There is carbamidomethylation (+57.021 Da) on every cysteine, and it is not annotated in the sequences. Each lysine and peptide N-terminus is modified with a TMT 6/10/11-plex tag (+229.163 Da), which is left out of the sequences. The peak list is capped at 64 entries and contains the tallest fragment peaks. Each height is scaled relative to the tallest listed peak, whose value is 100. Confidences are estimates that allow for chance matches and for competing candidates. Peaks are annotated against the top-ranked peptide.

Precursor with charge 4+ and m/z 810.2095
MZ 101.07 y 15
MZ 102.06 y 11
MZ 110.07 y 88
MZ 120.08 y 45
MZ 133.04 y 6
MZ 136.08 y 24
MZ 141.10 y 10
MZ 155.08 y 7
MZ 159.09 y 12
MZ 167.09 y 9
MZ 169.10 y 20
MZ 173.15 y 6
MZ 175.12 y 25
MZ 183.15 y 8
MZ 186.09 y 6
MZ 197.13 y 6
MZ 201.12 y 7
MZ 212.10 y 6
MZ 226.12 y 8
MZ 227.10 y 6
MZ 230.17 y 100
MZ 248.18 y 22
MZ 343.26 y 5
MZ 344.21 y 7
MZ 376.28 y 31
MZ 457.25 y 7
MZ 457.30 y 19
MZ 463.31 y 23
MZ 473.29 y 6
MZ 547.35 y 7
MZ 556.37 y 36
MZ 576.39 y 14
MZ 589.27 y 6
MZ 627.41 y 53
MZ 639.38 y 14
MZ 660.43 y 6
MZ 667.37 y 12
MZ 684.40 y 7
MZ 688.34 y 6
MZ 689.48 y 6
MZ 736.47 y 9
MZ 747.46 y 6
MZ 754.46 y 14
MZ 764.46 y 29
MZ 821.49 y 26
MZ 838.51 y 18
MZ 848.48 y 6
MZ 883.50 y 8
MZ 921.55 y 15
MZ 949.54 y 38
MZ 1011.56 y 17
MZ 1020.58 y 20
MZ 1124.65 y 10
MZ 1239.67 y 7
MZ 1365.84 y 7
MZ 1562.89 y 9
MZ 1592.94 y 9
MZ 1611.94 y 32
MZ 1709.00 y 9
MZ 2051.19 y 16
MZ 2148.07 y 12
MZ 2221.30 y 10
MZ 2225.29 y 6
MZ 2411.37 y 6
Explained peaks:
y1	175.12
b1	344.21
b2	457.30
b3	556.37
b4	627.41
b5	764.46
b6	821.49
b7	949.54
b8	1020.58
b11	1611.94
b12	1709.00
y4-CH4SO	457.25
y7-CH4SO	754.46
y8-CH4SO	883.50
y10-CH4SO	1011.56
y11-CH4SO	1124.65
y12-CH4SO	1239.67
y15-CH4SO	1562.89
y19-CH4SO	2225.29
a5	736.47
a7	921.55
internal GQ	186.09
Q immonium	101.07
E immonium	102.06
H immonium	110.07
F immonium	120.08
cleaved tag	230.17
Possible peptides: {"NLVAHGQAFSKPILDLGAEALIM[Oxidation]QAR": "probable"}
Chemical formula: C139[13C]8H243N37[15N]2O40S
Calculated mass: 3236.8109 Da
Precursor mass error: -0.6 ppm
Backbone bonds with an ion: 11 of 25
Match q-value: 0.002
Source protein: Armadillo repeat-containing protein 6 (ARMC6, Q6NXE6)
Protein positions: 440-465
Taxon: Homo sapiens
Precursor neutral mass: 3236.809 Da
Order not fixed by the main ion series: F9-K11, I13-A25

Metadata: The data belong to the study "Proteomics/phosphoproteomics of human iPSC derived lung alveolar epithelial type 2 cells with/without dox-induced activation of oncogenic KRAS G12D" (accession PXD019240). Species: Homo sapiens. The sample: strain: iPSC line with NKX2-1 GFP and SFTPC tdTomato reporters; material: iPSC-derived alveolar epithelial type 2 cells; genotype: doxycycline-inducible KRAS G12D in AAVS1; extract: whole proteome; tmt mix: doxycycline vs vehicle. Cleavage enzyme: trypsin. The mass spectrometer was Q Exactive HF-X. Where isotope peaks gave a fragment's charge, it was converted to its singly charged m/z.